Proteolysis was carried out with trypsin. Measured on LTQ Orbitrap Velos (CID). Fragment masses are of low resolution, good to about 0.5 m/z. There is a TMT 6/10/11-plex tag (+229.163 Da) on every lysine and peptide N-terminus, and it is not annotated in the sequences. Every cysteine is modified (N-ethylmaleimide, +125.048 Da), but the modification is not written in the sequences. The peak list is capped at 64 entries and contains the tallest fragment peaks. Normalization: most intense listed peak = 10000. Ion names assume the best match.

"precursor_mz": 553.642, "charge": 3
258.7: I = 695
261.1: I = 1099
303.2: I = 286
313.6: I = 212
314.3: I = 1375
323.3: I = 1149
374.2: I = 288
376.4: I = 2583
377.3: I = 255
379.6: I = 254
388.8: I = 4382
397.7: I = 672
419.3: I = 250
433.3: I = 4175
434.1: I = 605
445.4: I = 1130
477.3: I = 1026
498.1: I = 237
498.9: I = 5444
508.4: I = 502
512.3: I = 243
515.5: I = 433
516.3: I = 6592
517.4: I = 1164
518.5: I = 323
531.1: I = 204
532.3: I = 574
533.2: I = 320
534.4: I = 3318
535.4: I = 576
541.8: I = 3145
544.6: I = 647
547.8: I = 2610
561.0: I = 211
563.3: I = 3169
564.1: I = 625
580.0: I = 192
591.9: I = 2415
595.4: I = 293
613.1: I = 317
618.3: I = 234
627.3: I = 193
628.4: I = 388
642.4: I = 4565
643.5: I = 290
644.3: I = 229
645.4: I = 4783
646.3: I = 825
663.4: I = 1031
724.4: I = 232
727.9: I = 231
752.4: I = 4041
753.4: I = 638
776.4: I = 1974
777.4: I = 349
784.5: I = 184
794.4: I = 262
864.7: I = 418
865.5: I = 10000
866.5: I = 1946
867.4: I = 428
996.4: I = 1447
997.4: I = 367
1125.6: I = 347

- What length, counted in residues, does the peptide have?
  10 residues long.

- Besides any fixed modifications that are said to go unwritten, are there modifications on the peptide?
  None.

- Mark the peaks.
  376.4  y(1)
477.3  y(2)
534.4  y(3)
663.4  y(4)
794.4  y(5)
397.7  y(5)²⁺
508.4  b(2)
752.4  b(4)
865.5  b(5)
433.3  b(5)²⁺
996.4  b(6)
498.9  b(6)²⁺
1125.6  b(7)
563.3  b(7)²⁺
591.9  b(8)²⁺
642.4  b(9)²⁺
516.3  y(3)-H2O
645.4  y(4)-H2O
776.4  y(5)-H2O
388.8  y(5)-H2O²⁺
445.4  y(6)-H2O²⁺
724.4  a(4)
547.8  parent-H2O³⁺
377.3  y(1) M+1
517.4  y(3)-H2O M+1
535.4  y(3) M+1
753.4  b(4) M+1
866.5  b(5) M+1
997.4  b(6) M+1

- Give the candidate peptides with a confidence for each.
  MFPFIMEGTK
P(correct): 99%
Not ruled out: none

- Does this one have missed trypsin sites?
  Zero.

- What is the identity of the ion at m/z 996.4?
  That's b(6) at m/z 996.4, in other words the first 6 residues (MFPFIM), charge 1+.